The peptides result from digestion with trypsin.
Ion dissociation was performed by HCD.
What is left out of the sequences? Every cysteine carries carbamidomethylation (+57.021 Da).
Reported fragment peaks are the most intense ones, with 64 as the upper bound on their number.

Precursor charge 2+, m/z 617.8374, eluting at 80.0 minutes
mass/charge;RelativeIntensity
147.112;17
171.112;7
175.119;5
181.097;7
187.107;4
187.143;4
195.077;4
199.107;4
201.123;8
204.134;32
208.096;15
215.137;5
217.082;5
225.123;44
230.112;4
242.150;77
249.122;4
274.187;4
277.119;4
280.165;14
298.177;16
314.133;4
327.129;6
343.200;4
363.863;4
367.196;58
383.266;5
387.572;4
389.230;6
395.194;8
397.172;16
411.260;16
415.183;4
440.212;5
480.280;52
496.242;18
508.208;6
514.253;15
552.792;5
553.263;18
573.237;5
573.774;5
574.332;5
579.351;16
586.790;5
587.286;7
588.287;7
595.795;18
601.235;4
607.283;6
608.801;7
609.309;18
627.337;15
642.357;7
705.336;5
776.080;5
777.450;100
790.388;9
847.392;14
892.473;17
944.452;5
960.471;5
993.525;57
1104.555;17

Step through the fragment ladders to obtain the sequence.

Precursor neutral mass is 1233.660 Da (m/z 617.8374, charge state 2+).

Starting from water plus a proton (19.018), the y series reads from the C-terminus:
y1 147.112: +128.094 = K
y2 204.134: +57.022 = G
y3 367.196: +163.062 = Y
y4 480.280: +113.084 = L/I
y5 579.351: +99.071 = V
y7 777.450: +198.099 = possibly P + T (order not shown)
y8 892.473: +115.023 = D
y9 993.525: +101.052 = T
Step from the final y ion to the whole peptide (MH+): 241.14 = possibly L/I + Q (order not shown)

b series, reading in from the N-terminus, initial value a proton (1.007):
b2 242.150: +241.143 = possibly L/I + Q (order not shown)
b3 343.200: +101.050 = T

That gives <gap 241.143>TD<gap 198.099>VLYGK; these steps do not settle the rest. L stands for leucine or isoleucine, which have the same mass.

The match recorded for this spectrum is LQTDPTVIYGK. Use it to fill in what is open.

- LQ: calculated 241.143, observed 241.143
- PT: calculated 198.100, observed 198.099
The peptide's calculated mass is 1233.661 Da.

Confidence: almost certain
Interpreted peaks: 147.112 y1 | 171.112 int. PT-CO | 181.097 int. PT-H2O | 187.107 y2-NH3 | 199.107 int. PT | 201.123 int. TV | 204.134 y2 | 217.082 int. TD | 225.123 b2-NH3 | 230.112 int. QT | 242.150 b2 | 280.165 int. PTV-H2O | 298.177 int. PTV | 314.133 int. TDP | 343.200 b3 | 367.196 y3 | 389.230 y7^2+ | 411.260 int. PTVI | 415.183 int. TDPT | 440.212 b4-H2O | 480.280 y4 | 579.351 y5 | 777.450 y7 | 892.473 y8 | 993.525 y9 | 1104.555 y10-NH3